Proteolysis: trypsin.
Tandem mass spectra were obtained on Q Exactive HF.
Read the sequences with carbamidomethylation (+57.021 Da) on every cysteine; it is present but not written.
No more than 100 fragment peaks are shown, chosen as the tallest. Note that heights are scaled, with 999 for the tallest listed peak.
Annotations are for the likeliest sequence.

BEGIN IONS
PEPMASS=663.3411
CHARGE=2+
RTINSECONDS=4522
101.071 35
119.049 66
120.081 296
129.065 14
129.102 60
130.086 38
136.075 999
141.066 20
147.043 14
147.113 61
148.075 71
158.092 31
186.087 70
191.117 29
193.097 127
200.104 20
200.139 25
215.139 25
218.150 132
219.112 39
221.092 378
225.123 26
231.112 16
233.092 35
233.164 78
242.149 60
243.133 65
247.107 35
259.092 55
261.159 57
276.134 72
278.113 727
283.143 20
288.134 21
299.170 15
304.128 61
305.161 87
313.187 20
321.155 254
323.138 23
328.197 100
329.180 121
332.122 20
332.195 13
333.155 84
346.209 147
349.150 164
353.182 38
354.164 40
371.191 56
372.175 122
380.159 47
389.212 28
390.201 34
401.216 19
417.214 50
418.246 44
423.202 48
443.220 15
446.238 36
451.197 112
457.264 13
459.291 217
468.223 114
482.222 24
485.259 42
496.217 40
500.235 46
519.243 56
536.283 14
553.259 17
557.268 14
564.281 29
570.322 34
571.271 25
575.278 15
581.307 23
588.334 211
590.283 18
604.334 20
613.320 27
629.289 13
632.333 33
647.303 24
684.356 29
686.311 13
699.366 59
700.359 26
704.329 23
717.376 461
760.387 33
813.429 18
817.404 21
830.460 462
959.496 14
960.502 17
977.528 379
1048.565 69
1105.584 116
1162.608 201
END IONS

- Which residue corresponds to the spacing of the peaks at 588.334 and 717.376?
  A gap of 129.042 fits glutamate (E), residue mass 129.043.

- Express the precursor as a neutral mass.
  1324.668 Da, i.e. (m/z − 1.00728) × 2.

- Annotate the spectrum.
  101.07: immonium Q | 120.08: immonium F | 129.07: internal GA | 129.10: y1-H2O | 130.09: y1-NH3 | 136.08: immonium Y | 147.11: y1 | 186.09: internal GGA | 191.12: internal AF-CO | 193.10: a2 | 200.10: internal QA | 200.14: y2-H2O | 215.14: internal LE-CO | 218.15: y2 | 219.11: internal AF | 221.09: b2 | 225.12: internal LE-H2O | 233.16: internal FL-CO | 242.15: internal LQ | 243.13: internal LE | 259.09: internal EE | 261.16: internal FL | 276.13: internal GAF | 278.11: b3 | 313.19: internal LQA | 321.16: a4 | 328.20: y3-H2O | 329.18: y3-NH3 | 332.20: internal AFL | 333.16: internal GGAF | 346.21: y3 | 349.15: b4 | 353.18: internal ELQ-H2O | 354.16: internal LEE-H2O | 371.19: internal ELQ | 372.18: internal LEE | 390.20: internal FLE | 459.29: y4 | 468.22: a5 | 485.26: internal LEEL | 496.22: b5 | 500.24: internal EELQ | 519.24: internal FLEE | 570.32: y5-H2O | 588.33: y5 | 699.37: y6-H2O | 717.38: y6 | 813.43: y7-NH3 | 830.46: y7 | 960.50: y8-NH3 | 977.53: y8 | 1048.57: y9 | 1105.58: y10 | 1162.61: y11

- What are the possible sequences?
    YGGAFLEELQAK: 99%

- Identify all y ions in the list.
  y1, y2, y3, y4, y5, y6, y7, y8, y9, y10 and y11.

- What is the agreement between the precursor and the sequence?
  The error is +1.0 ppm relative to the theoretical m/z of 663.3404.

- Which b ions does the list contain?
  b2, b3, b4 and b5.

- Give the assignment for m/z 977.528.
  m/z 977.528: y8, the last 8 residues (FLEELQAK), charge 1+.